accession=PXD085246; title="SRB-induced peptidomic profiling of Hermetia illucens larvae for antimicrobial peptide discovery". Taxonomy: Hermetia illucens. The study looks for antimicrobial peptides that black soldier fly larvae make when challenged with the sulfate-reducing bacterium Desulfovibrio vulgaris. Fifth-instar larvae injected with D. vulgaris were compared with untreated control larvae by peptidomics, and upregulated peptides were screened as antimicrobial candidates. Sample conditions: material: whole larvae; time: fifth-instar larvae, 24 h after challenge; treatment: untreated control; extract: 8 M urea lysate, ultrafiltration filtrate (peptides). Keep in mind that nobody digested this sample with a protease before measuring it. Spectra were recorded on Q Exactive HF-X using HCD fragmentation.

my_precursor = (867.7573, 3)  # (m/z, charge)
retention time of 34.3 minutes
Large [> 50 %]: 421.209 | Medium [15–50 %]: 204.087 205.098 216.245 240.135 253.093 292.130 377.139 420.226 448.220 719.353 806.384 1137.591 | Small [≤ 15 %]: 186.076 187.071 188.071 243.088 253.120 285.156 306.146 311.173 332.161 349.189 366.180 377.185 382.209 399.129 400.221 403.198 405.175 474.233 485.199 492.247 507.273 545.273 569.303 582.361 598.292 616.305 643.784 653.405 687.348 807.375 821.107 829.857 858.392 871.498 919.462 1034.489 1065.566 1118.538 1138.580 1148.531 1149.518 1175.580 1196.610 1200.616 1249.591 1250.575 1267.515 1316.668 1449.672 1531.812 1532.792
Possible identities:
1) DHINKDAETKSLTNDISPDGQFR (confidence 90%)
Mods: none; Precursor error: +1.3 ppm; Matched intensity: 17%; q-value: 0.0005; Protein match: Uncharacterized protein (HERILL_LOCUS5470, A0A7R8UKM0); Protein positions: 17-39
Marked peaks: 253.093 (b2+), 806.384 (y7+), 719.353 (y6+), 919.462 (y8+), 507.273 (y4+), 366.180 (b3+), 1249.591 (y11+), 1148.531 (y10+), 1449.672 (y13+), 1118.538 (y20++), 1034.489 (y9+)